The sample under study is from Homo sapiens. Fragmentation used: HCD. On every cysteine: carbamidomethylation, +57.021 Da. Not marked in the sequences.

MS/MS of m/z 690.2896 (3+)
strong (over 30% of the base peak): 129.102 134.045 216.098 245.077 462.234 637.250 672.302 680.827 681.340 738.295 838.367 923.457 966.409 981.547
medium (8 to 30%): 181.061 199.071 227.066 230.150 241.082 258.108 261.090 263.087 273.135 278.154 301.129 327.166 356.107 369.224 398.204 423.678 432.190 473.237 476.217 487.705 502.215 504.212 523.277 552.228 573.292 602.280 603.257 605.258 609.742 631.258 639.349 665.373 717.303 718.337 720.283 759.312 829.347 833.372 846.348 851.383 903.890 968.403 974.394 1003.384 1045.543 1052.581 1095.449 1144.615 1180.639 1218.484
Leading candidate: SQKEEDEQEDLTKDMED
Estimated confidence: confident
PTMs: none; Chemical formula: C81H129N21O40S; Share of listed intensity explained: 51%; Protein match: SWI/SNF complex subunit SMARCC1 (SMARCC1, Q92922); Taxon: Homo sapiens; Measured neutral mass: 2067.847 Da; Order not fixed by the main ion series: S1-Q2, K3-E4, K13-D14
Assignments: 134.045 (y1 +D), 263.087 (y2 +E), 637.250 (y5 +KDM), 738.295 (y6 +T), 851.383 (y7 +L), 966.409 (y8 +D), 1095.449 (y9 +E), 216.098 (b2 +SQ), 473.237 (b4 +KE), 602.280 (b5 +E), 717.303 (b6 +D), 846.348 (b7 +E), 423.678 (b7 2+), 487.705 (b8 2+ +Q), 552.228 (b9 2+ +E), 1218.484 (b10 +D), 609.742 (b10 2+), 838.367 (b14 2+), 903.890 (b15 2+ +M), 968.403 (b16 2+ +E), 245.077 (y2-H2O), 720.283 (y6-H2O), 833.372 (y7-H2O), 603.257 (y10-H2O 2+), 199.071 (b2-NH3), 327.166 (b3-NH3), 230.150 (internal TK), 258.108 (internal EQ), 261.090 (internal ME), 476.217 (internal TKDM), 502.215 (internal KEED), 504.212 (internal KDME)